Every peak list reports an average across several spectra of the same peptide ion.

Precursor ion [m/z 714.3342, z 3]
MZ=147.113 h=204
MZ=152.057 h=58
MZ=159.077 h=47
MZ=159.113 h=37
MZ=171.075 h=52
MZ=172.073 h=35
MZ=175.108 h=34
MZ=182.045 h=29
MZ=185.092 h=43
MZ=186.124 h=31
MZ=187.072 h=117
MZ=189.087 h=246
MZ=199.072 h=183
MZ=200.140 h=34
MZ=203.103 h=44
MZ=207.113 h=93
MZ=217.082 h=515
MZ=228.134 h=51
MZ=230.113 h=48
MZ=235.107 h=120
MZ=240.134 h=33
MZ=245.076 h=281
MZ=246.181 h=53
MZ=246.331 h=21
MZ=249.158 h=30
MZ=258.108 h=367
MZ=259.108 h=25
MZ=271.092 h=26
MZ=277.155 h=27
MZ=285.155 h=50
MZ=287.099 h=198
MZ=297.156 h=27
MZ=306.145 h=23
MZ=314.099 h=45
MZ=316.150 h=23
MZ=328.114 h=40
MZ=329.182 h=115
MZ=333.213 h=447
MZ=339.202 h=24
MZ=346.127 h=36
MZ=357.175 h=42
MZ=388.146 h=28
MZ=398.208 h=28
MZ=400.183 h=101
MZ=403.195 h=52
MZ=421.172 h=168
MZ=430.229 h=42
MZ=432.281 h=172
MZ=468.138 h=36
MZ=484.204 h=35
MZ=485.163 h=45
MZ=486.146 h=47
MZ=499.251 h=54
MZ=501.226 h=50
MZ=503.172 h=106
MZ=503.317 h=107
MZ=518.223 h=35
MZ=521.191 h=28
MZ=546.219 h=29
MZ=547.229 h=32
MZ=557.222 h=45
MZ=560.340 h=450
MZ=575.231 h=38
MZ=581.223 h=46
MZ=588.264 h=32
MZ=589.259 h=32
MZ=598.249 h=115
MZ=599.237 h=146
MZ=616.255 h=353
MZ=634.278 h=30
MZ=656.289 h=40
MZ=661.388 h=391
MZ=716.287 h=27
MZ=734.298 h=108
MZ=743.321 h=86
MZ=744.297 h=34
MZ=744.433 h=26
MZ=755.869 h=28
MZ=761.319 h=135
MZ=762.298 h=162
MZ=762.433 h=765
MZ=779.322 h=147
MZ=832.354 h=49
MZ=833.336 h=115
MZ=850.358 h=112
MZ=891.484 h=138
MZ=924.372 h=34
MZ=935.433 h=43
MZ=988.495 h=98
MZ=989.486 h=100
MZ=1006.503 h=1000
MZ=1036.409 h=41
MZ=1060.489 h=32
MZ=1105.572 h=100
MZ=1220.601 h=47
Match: DTN(deam)GNLYAADVN(deam)ETTGAVSVK - 0.85 or DTNGN(deam)LYAADVN(deam)ETTGAVSVK - 0.10
Theoretical neutral mass: 2139.9808 Da
Bonds covered: 17 of 20
Protein's organism: Escherichia coli
Fragment matches (first sequence): [(147.11, "y1"), (246.18, "y2"), (333.21, "y3"), (432.28, "y4"), (503.32, "y5"), (560.34, "y6"), (661.39, "y7"), (762.43, "y8"), (891.48, "y9"), (1006.50, "y10"), (1105.57, "y11"), (1220.60, "y12"), (217.08, "b2"), (503.17, "b5"), (616.26, "b6"), (779.32, "b7"), (850.36, "b8"), (988.50, "y10-H2O"), (989.49, "y10-NH3"), (199.07, "b2-H2O"), (314.10, "b3-H2O"), (485.16, "b5-H2O"), (486.15, "b5-NH3"), (598.25, "b6-H2O"), (762.30, "b7-NH3"), (832.35, "b8-H2O"), (833.34, "b8-NH3"), (189.09, "a2"), (588.26, "a6"), (159.08, "int(TG)"), (172.07, "int(GN)"), (175.11, "int(TT-CO)"), (185.09, "int(TT-H2O)"), (187.07, "int(AD)"), (200.14, "int(NL-CO)"), (203.10, "int(TT)"), (207.11, "int(YA-CO)"), (228.13, "int(NL)"), (230.11, "int(TGA)"), (235.11, "int(YA)"), (245.08, "int(N(deam)E)"), (249.16, "int(LY-CO)"), (258.11, "int(AAD)"), (277.16, "int(LY)"), (285.16, "int(GNL)"), (287.10, "int(N(deam)GN)"), (306.15, "int(YAA)"), (328.11, "int(N(deam)ET-H2O)"), (329.18, "int(TGAV)"), (346.13, "int(N(deam)ET)"), (357.18, "int(AADV)"), (388.15, "int(TN(deam)GN)"), (400.18, "int(N(deam)GNL)"), (421.17, "int(YAAD)"), (259.11, "int(AAD) isotope")]

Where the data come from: The sample was sourced from Escherichia coli. How were the ions fragmented? By HCD.